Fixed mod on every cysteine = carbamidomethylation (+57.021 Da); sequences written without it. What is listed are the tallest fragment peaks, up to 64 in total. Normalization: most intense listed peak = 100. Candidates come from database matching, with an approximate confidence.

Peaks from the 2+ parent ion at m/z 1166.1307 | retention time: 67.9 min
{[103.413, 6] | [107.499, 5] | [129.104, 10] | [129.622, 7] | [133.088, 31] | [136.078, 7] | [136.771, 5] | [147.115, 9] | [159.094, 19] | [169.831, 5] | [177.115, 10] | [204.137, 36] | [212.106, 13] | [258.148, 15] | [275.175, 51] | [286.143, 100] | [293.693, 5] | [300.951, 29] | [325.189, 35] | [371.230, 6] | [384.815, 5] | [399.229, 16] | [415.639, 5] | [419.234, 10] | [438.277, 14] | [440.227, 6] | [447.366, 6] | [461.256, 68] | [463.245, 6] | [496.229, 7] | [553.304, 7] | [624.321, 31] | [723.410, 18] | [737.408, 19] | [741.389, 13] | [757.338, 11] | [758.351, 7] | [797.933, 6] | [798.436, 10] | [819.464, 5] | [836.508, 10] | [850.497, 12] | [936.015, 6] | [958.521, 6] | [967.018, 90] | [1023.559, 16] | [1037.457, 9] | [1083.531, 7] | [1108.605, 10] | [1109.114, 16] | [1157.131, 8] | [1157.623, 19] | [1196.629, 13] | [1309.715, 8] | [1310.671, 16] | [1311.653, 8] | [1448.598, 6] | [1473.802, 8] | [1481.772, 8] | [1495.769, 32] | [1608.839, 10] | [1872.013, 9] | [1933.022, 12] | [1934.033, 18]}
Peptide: DGLLPNLLGKDTEDILYWAGK
Estimated probability: 99%
Runners-up: none
PTMs: none | Elemental formula: C107H167N25O33 | Theoretical neutral mass: 2330.2158 Da | Error: +13.3 ppm | Observed mass: 2330.247 Da | Order not fixed by the main ion series: G2-L3, P5-L7, G9-D14
Ions assigned:
129.104,y1-H2O
136.078,immonium Y
147.115,y1
159.094,immonium W
204.137,y2
212.106,internal PN
258.148,a3
275.175,y3
286.143,b3
325.189,internal LPN
399.229,b4
438.277,internal LLPN
461.256,y4
624.321,y5
723.410,b7
737.408,y6
741.389,b14^2+
797.933,b15^2+
798.436,b15^2+ M+1
819.464,b8-NH3
836.508,b8
850.497,y7
936.015,b17^2+
958.521,y17-NH3^2+
967.018,y17^2+
1023.559,y18^2+
1108.605,y20^2+
1109.114,y20^2+ M+1
1157.131,p-H2O^2+
1157.623,p-NH3^2+
1481.772,b14
1495.769,y13
1608.839,y14
1933.022,y17
1934.033,y17 M+1

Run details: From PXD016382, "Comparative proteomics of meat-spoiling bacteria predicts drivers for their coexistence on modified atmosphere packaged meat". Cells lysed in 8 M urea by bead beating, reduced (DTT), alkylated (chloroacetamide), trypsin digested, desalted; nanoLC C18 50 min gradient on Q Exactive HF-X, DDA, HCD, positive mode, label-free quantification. Sample conditions: material: bacterial cells; medium: meat simulation medium; time: exponential growth phase. Cleavage enzyme: trypsin. Acquired on Q Exactive HF-X with HCD.